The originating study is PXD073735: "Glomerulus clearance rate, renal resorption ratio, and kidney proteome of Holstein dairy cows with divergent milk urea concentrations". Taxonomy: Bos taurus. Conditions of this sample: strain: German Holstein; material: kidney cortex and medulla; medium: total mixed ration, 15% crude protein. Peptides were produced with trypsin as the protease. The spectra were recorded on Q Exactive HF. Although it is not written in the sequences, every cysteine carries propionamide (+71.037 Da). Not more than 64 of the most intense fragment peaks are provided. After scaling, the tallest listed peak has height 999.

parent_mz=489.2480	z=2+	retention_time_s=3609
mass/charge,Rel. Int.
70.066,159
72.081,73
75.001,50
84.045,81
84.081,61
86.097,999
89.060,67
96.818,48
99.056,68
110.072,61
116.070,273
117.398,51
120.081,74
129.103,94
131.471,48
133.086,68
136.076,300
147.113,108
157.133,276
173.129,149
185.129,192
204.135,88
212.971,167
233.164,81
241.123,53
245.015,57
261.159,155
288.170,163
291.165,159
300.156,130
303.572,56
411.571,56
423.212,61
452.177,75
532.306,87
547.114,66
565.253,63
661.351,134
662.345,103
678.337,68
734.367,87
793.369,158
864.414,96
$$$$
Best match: LADLLGEQP + a sodium ion in place of a proton (+21.982 Da) (site open)
Match confidence: 0.90
Taxon: Bos taurus
What each peak is: 116.070: y1, 452.177: y4, 565.253: y5, 678.337: y6, 793.369: y7, 864.414: y8, 185.129: b2, 300.156: b3, 734.367: b7, 157.133: a2, 70.066: imm(P), 84.045: imm(Q-NH3), 86.097: imm(L/I)